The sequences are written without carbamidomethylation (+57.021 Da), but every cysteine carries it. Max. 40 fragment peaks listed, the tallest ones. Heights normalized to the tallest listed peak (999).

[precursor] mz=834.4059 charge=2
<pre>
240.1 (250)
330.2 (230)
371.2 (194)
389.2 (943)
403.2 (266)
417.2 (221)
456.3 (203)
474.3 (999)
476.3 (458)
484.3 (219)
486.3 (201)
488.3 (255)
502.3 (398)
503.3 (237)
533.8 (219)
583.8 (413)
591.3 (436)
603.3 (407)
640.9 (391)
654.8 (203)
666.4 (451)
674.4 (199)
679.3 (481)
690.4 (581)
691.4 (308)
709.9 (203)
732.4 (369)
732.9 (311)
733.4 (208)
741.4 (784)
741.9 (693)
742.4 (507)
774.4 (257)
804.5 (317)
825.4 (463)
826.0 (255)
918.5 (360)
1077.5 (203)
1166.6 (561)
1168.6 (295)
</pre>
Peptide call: SVSDITM(+15.99)DLVDSELK
Posterior probability: 0.99
Calculated monoisotopic mass: 1666.7971 Da
Mass error: +0.1 ppm
Matched intensity: 52%
Bond coverage: 7 of 14
Protein: Dehydrodolichyl diphosphate synthase complex subunit NUS1 (NUS1, Q12063)
Location: 299-313
Taxon: Saccharomyces cerevisiae
Ion assignments: 476.3 (y4), 591.3 (y5), 690.4 (y6), 918.5 (y8), 1166.6 (y10), 583.8 (y10++), 741.4 (y13++), 502.3 (b5), 603.3 (b6), 1077.5 (b10), 371.2 (b4-H2O), 484.3 (b5-H2O), 474.3 (a5), 389.2 (b4 or y3), 825.4 (parent-H2O++), 691.4 (y6 M+1)

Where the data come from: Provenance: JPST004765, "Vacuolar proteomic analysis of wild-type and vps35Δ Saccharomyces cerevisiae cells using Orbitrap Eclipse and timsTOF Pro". Sample origin: Saccharomyces cerevisiae. Vacuoles isolated from stationary-phase yeast cells; label-free LC-MS/MS acquired on Orbitrap Eclipse and timsTOF Pro for cross-validation. Sample conditions: strain: BY4741; material: isolated vacuoles; genotype: wild type; time: stationary phase. Enzyme used for proteolysis: trypsin. Expect fragment mass errors of up to 0.5 m/z.